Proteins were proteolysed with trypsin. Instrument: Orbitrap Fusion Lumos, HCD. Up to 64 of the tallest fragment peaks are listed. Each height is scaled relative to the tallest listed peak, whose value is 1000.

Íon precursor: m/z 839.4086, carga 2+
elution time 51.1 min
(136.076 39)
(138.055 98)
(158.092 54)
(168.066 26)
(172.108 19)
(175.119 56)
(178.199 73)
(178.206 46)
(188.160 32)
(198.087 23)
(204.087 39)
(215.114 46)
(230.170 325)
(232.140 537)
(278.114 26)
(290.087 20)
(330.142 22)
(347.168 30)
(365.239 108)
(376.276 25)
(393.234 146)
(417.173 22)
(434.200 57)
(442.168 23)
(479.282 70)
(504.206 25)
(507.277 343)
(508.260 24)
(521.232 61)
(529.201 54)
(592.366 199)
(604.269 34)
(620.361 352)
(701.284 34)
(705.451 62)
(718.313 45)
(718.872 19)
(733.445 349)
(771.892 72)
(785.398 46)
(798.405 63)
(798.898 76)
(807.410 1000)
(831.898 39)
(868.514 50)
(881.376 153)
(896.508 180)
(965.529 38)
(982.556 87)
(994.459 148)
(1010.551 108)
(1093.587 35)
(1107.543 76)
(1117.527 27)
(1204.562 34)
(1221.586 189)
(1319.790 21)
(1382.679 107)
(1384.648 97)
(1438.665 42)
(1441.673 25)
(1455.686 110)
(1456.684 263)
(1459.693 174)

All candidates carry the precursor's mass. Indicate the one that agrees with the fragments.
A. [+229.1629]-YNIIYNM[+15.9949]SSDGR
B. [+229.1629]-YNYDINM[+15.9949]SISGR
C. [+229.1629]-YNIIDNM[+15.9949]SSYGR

The answer is A, [+229.1629]-YNIIYNM[+15.9949]SSDGR. Counting the matched b and y ions gives 11 for A, 4 for B and 6 for C.

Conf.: 0.99
Annotated peaks:
y(1) +R 175.119
y(2) +G 232.140
y(3) +D 347.168
y(4) +S 434.200
y(5) +S 521.232
b(1) +[+229.1629]-Y 393.234
b(2) +N 507.277
b(3) +I 620.361
b(4) +I 733.445
b(5) +Y 896.508
b(6) +N 1010.551
y(1)-NH3 158.092
y(2)-NH3 215.114
y(3)-NH3 330.142
y(4)-NH3 417.173
y(5)-NH3 504.206
y(6)-CH4SO 604.269
y(7)-CH4SO 718.313
y(8)-CH4SO 881.376
y(9)-CH4SO 994.459
y(10)-CH4SO 1107.543
y(11)-CH4SO 1221.586
b(7)-CH4SO 1093.587
b(10)-CH4SO 1382.679
a(1) 365.239
a(2) 479.282
a(3) 592.366
a(4) 705.451
a(5) 868.514
a(6) 982.556
precursor-CH4SO²⁺ 807.410
internal-YN 278.114
immonium Y 136.076
whole tag 230.170